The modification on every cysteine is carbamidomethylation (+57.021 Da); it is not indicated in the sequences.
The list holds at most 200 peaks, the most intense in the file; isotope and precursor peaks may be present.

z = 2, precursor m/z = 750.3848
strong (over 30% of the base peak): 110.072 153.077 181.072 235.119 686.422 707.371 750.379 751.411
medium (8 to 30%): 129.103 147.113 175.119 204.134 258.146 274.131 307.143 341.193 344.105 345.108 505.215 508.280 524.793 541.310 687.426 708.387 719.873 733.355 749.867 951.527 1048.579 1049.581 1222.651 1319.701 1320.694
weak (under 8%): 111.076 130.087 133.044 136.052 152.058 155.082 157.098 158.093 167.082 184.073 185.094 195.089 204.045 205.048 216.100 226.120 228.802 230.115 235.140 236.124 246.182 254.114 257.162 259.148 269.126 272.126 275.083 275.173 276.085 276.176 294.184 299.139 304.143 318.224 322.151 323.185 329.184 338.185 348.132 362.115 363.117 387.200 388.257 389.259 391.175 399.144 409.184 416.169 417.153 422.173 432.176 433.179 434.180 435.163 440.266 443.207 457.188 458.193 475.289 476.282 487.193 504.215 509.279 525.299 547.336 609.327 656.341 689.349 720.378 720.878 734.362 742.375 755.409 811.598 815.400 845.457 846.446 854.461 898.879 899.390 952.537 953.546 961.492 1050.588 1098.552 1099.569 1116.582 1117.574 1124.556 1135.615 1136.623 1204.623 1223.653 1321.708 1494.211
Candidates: {"[Carbamyl]-HPSSPPVVDTVHGK": "99%"}
Theoretical neutral mass: 1498.7528 Da; Explained intensity: 45%; From protein: Liver carboxylesterase 1 (CES1, P23141)
Peak identities:
110.072 → imm(H)
111.076 → imm(H) isotope
129.103 → y1-H2O
130.087 → y1-NH3
147.113 → y1
153.077 → a1
157.098 → int PS-CO
167.082 → int PS-H2O
181.072 → b1
185.094 → int PS
195.089 → int HG
204.134 → y2
254.114 → int PSS-H2O
272.126 → int PSS
294.184 → int PPV
323.185 → y3-H2O
338.185 → int TVH
341.193 → y3
434.180 → b4-H2O
440.266 → y4
508.280 → int PPVVD
509.279 → int PPVVD isotope
524.793 → y10²⁺
541.310 → y5
609.327 → int PPVVDT
656.341 → y6
755.409 → y7
854.461 → y8
951.527 → y9
952.537 → y9 isotope
953.546 → y9 2nd isotope
1048.579 → y10
1049.581 → y10 isotope
1050.588 → y10 2nd isotope
1135.615 → y11
1136.623 → y11 isotope
1204.623 → y12-H2O
1222.651 → y12
1223.653 → y12 isotope
1319.701 → y13
1320.694 → y13 isotope
1321.708 → y13 2nd isotope

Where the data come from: Material from Homo sapiens was analysed. Conditions of this sample: material: lung tissue; clinical group: adjacent non-tumor lung; method: label-free LC-MS/MS, Q Exactive, basic reversed-phase fractionation; fraction: bRPLC fraction 06. Note that fragmentation was by HCD.